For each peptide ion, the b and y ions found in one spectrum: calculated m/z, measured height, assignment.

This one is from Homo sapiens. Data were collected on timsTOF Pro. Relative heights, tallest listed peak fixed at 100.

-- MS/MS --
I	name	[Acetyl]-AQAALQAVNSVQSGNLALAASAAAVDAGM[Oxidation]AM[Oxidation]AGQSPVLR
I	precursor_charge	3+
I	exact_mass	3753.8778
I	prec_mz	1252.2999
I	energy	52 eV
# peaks
242.114;36 b2
288.203;33 y2
313.151;48 b3
384.188;25 b4
484.324;41 y4
497.272;39 b5
571.356;77 y5
625.305;14 y12++
625.330;23 b6
660.824;58 y13++
696.367;100 b7
699.415;14 y6
756.436;19 y7
795.436;31 b8
827.473;11 y8
874.427;30 y18++
909.479;14 b9
953.461;12 y20++
974.509;17 y9
996.511;19 b10
1045.522;20 y22++
1045.546;37 y10
1095.579;27 b11
1137.583;16 y24++
1192.581;37 y11
1223.115;11 y26++
1223.638;19 b12
1249.603;10 y12
1266.631;5 y27++
1310.670;18 b13
1320.640;15 y13
1380.194;28 y29++
1423.710;52 y30++
1435.667;17 y14
1480.732;19 y31++
1481.734;33 b15
1530.266;13 y32++
1534.735;25 y15
1594.818;22 b16
1605.772;5 y16
1629.814;11 y34++
1676.809;35 y17
1686.356;19 y35++

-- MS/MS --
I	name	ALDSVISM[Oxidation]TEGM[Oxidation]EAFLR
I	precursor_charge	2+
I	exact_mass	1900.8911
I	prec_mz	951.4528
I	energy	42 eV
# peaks
288.203;53 y2
300.155;21 b3
387.187;44 b4
435.271;9 y3
486.256;100 b5
506.309;19 y4
599.340;51 b6
635.351;27 y5
686.372;24 b7
782.387;21 y6
833.407;18 b8
839.408;36 y7
934.455;23 b9
968.451;24 y8
1063.498;9 b10
1069.498;18 y9
1216.534;17 y10
1267.554;4 b12
1303.566;28 y11
1416.650;17 y12
1467.634;12 b14
1614.703;21 b15

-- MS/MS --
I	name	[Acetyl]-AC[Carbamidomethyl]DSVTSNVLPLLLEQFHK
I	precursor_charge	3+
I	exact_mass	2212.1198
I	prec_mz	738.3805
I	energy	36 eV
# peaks
274.086;23 b2
284.172;47 y2
389.113;70 b3
431.240;39 y3
476.145;49 b4
514.300;56 y8++
559.299;26 y4
562.827;23 y9++
575.213;35 b5
619.369;42 y10++
676.261;18 b6
688.341;22 y5
769.440;44 y13++
801.425;28 y6
819.964;31 y14++
877.336;62 b8
914.509;33 y7
970.528;46 y17++
976.404;100 b9
1027.594;27 y8
1089.488;14 b10
1124.646;38 y9
1237.730;15 y10
1336.799;30 y11

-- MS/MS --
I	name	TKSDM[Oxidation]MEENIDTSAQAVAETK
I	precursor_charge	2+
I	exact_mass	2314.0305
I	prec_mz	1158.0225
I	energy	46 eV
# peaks
248.160;80 y2
448.240;79 y4
579.244;53 b5
618.346;90 y6
710.285;44 b6
839.327;30 b7
904.473;87 y9
968.370;100 b8
1005.521;39 y10
1233.632;77 y12

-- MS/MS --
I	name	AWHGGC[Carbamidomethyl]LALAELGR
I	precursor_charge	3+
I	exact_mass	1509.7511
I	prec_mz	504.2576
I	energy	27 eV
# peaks
345.224;57 y3
474.267;96 y4
509.226;11 b5
545.304;66 y5
658.388;37 y6
669.256;76 b6
729.425;100 y7
782.340;11 b7
853.377;27 b8
966.461;11 b9

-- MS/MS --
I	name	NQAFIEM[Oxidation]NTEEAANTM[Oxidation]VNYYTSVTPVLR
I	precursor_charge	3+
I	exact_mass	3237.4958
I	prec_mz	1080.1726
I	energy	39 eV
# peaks
243.109;7 b2
288.203;24 y2
314.146;20 b3
387.271;3 y3
461.214;28 b4
484.324;100 y4
574.298;41 b5
585.372;28 y5
599.827;7 y10++
656.848;15 y11++
684.440;23 y6
703.341;28 b6
771.472;40 y7
779.900;7 y13++
830.424;15 y14++
850.376;12 b7
872.520;58 y8
887.446;21 y15++
922.964;12 y16++
958.483;12 y17++
964.419;3 b8
1023.004;4 y18++
1035.583;39 y9
1194.510;10 b10
1198.647;10 y10
1268.588;7 y22++
1312.690;8 y11
1323.552;3 b11
1333.110;3 y23++
1394.589;8 b12
1411.758;3 y12
1558.793;15 y13
1579.669;9 b14

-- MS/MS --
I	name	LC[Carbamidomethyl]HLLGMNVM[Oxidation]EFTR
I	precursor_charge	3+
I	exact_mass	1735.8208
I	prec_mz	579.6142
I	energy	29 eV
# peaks
276.167;7 y2
399.694;38 y6++
411.181;42 b3
413.209;76 b7++
423.235;32 y3
470.231;52 b8++
519.765;37 b9++
524.265;53 b4
552.278;54 y4
607.289;66 y10++
637.349;30 b5
694.370;52 b6
699.313;72 y5
731.338;39 b12++
732.360;27 y12++
798.381;23 y6
825.411;100 b7
912.424;39 y7
939.454;30 b8
1038.522;21 b9

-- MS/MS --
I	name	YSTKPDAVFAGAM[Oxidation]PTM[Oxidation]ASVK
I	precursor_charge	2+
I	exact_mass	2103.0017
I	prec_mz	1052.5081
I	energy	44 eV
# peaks
404.250;81 y4
480.245;15 b4
692.325;96 b6
749.386;30 y7
862.430;80 b8
1024.480;14 y10
1080.536;31 b10
1095.517;100 y11
1355.630;46 b13

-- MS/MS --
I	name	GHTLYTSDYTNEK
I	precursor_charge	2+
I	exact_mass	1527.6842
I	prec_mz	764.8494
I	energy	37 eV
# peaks
195.088;47 b2
276.155;51 y2
296.135;100 b3
390.198;61 y3
409.219;51 b4
491.246;62 y4
572.283;37 b5
654.309;39 y5
673.330;62 b6
760.362;36 b7
769.336;49 y6
856.368;46 y7
875.389;47 b8
957.416;61 y8
1038.453;40 b9
1120.479;56 y9
1233.563;54 y10
1253.543;10 b11
1334.611;53 y11

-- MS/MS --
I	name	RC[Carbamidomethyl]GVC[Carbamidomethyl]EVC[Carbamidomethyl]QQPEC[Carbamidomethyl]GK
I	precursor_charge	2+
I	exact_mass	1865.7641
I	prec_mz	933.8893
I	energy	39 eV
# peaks
473.229;52 b4
493.208;47 y4
590.260;100 y5
633.260;74 b5
846.377;38 y7
1277.518;30 b10